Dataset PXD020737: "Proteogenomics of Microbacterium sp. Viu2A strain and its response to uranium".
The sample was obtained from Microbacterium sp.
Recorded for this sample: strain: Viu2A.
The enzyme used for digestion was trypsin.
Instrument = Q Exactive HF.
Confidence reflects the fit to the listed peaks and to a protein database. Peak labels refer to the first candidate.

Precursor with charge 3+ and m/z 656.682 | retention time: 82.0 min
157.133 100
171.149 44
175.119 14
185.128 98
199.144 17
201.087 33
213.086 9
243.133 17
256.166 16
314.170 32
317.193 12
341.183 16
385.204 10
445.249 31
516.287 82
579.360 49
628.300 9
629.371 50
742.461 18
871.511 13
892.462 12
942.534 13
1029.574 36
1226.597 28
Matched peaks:
- 175.119: y(1)
- 317.193: y(3)
- 445.249: y(4)
- 516.287: y(5)
- 629.371: y(6)
- 742.461: y(7)
- 871.511: y(8)
- 942.534: y(9)
- 1029.574: y(10)
- 892.462: y(17)++
- 185.128: b(2)
- 256.166: b(3)
- 385.204: b(4)
- 1226.597: b(12)
- 157.133: a(2)
- 201.087: int. AE
- 213.086: int. DP
- 243.133: int. EL
- 314.170: int. LAE
- 341.183: int. PDK
Ranking:
1) ALAEVDPDKSAELLAQAAR	very likely, 90%
Formula: C84H142N24O30
Intensity explained: 84%
Bond coverage: 12 of 18
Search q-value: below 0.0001
Observed mass: 1967.024 Da
Order taken from the database: A1-L2, V5-K9